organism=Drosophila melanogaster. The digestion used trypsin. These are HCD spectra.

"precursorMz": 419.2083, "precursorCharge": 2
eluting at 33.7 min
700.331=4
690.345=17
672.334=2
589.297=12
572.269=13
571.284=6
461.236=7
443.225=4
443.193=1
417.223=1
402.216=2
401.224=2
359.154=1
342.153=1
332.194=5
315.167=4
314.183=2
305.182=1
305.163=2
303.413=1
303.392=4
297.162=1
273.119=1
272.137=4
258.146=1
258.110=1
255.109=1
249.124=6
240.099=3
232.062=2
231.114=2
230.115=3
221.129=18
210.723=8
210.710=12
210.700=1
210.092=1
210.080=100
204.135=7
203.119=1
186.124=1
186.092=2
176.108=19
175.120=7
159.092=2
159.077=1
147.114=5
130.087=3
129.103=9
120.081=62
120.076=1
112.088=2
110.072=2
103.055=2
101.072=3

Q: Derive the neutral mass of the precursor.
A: (m/z − 1.00728) × 2 = 836.402 Da.

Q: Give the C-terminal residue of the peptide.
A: Lysine (K)

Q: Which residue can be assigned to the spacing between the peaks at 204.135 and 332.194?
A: The separation is 128.059, consistent with glutamine (Q) at residue mass 128.059.

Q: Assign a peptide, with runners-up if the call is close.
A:
1) FTQEQGK | 90%

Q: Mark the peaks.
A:
101.072  imm(Q)
120.081  imm(F)
129.103  y(1)-H2O
130.087  y(1)-NH3
147.114  y(1)
186.124  y(2)-H2O
204.135  y(2)
221.129  a(2)
230.115  internal TQ
231.114  b(2)-H2O
240.099  internal QE-H2O
249.124  b(2)
258.110  internal QE
314.183  y(3)-H2O
315.167  y(3)-NH3
332.194  y(3)
443.193  internal QEQG
443.225  y(4)-H2O
461.236  y(4)
571.284  y(5)-H2O
572.269  y(5)-NH3
589.297  y(5)
672.334  y(6)-H2O
690.345  y(6)

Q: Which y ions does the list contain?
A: y1, y2, y3, y4, y5 and y6.

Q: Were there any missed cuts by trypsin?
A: Zero missed sites.